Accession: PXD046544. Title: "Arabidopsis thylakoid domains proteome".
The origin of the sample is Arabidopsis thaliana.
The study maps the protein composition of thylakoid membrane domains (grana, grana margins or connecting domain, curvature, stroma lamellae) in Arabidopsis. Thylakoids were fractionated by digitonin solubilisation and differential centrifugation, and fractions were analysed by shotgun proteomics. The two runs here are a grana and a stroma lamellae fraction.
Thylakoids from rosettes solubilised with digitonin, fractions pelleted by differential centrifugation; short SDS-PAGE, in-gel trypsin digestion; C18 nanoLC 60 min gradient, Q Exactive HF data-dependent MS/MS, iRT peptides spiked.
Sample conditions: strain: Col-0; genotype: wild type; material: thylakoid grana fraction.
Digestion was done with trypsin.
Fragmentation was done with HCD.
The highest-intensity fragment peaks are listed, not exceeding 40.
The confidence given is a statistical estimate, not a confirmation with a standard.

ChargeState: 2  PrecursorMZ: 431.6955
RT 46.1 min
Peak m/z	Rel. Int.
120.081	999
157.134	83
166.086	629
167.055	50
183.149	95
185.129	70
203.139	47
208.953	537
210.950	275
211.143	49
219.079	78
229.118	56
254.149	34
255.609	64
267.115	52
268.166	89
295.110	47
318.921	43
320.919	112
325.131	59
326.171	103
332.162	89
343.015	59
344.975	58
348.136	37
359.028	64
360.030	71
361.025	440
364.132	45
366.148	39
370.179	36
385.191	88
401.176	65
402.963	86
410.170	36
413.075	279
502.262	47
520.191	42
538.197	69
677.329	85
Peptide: LAM[Oxidation]FSMF, probability 0.80
Measured neutral mass: 861.376 Da
Interpreted peaks: 120.081 (F immonium), 157.134 (a2), 166.086 (y1), 185.129 (b2), 268.166 (b3-CH4SO), 332.162 (b3), 366.148 (y3-H2O), 502.262 (b5-CH4SO)